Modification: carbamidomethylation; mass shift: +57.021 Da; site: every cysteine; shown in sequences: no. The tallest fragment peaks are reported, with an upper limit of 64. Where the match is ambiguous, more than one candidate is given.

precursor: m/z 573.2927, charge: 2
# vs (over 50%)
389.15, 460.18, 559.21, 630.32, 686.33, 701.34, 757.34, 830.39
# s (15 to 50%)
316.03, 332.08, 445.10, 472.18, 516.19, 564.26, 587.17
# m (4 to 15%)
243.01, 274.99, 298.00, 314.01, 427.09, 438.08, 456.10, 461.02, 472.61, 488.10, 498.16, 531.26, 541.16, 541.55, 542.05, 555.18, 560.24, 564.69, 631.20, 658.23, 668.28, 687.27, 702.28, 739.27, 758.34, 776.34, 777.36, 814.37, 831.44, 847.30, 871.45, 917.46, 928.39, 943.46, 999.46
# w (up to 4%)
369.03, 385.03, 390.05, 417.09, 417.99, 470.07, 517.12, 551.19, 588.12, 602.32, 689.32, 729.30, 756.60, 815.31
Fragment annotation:
ion	m/z
y3 +GAK	274.99
y4 +G	332.08
y5 +G	389.15
y6 +A	460.18
y7 +V	559.21
y8 +A	630.32
y9 +A	701.34
y10 +E	830.39
y11 +I	943.46
y11^2+	472.18
b3 +SDI	316.03
b4 +E	445.10
b5 +A	516.19
b6 +A	587.17
b7 +V	686.33
b8 +A	757.34
b9 +G	814.37
b10 +G	871.45
b11 +G	928.39
b12 +A	999.46
b3-18	298.00
b4-18	427.09
b5-18	498.16
b7-18	668.28
b8-18	739.27
a4	417.09
a5	488.10
a8	729.30
prec-18^2+	564.26
y5 M+1	390.05
y6 M+1	461.02
b5 M+1	517.12
y7 M+1	560.24
b6 M+1	588.12
y8 M+1	631.20
b7 M+1	687.27
y9 M+1	702.28
b8 M+1	758.34
b9 M+1	815.31
y10 M+1	831.44
ID: SDIEAAVAGGGAK
Est. probability: 0.99
Theoretical neutral mass: 1144.5724 Da | Bond coverage: 11 of 12 | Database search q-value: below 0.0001 | Observed mass: 1144.571 Da | Order not fixed by the main ion series: S1-D2

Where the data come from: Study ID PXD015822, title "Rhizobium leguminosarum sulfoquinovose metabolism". Sample: Rhizobium cf. leguminosarum. Experimental condition: material: whole cell lysate; treatment: sulfoquinovose. The protein sample was treated with trypsin for digestion. Fragmentation by CID; spectra measured on LTQ Orbitrap Elite. Fragment m/z values are accurate only to about 0.5.